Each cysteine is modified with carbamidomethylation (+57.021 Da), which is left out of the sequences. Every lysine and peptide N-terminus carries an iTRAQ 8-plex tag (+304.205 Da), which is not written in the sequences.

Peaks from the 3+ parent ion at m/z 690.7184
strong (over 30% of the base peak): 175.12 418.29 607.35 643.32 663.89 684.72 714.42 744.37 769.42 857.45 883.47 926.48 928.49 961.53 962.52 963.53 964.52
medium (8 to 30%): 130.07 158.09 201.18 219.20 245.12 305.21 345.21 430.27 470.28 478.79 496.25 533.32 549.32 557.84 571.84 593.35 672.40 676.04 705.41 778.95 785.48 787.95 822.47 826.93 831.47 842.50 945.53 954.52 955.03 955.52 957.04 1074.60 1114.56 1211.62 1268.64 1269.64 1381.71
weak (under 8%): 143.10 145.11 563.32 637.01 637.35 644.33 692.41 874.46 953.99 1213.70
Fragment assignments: 158.09 y1-NH3, 175.12 y1, 245.12 y2-NH3, 345.21 b3 2+, 418.29 b1, 430.27 b5 2+, 470.28 b6-NH3 2+, 478.79 b6 2+, 496.25 y4, 533.32 b2, 563.32 b7-NH3 2+, 571.84 b7 2+, 607.35 b8 2+, 643.32 y5, 663.89 b9 2+, 672.40 b3-NH3, 684.72 precursor-H2O 3+, 705.41 b10-H2O 2+, 714.42 b10 2+, 744.37 y6, 769.42 y13 2+, 778.95 b11-H2O 2+, 785.48 b4-NH3, 787.95 b11 2+, 822.47 b12-H2O 2+, 826.93 y14 2+, 831.47 b12 2+, 842.50 b5-NH3, 857.45 y7, 928.49 y8, 1114.56 y9, 1211.62 y10, 1213.70 b8, 1268.64 y11, 1269.64 y11 isotope
Peptide: IDRLGPWALTFSFSR
Certainty: confident
Elemental formula: C90[13C]7H148N25[15N]O24
Calculated mass: 2069.1365 Da
Bonds covered: 13 of 14
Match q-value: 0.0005
From protein: Fructose-bisphosphate aldolase (PTTT1_LOCUS32961, A0A8J9TRB0)
Protein positions: 234-248
Precursor neutral mass: 2069.133 Da

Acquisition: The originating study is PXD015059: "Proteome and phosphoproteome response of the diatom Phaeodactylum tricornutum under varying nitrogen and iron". This one is from Phaeodactylum tricornutum. Conditions of this sample: material: cells. The digest was prepared with trypsin. The instrument in this experiment was LTQ Orbitrap Velos.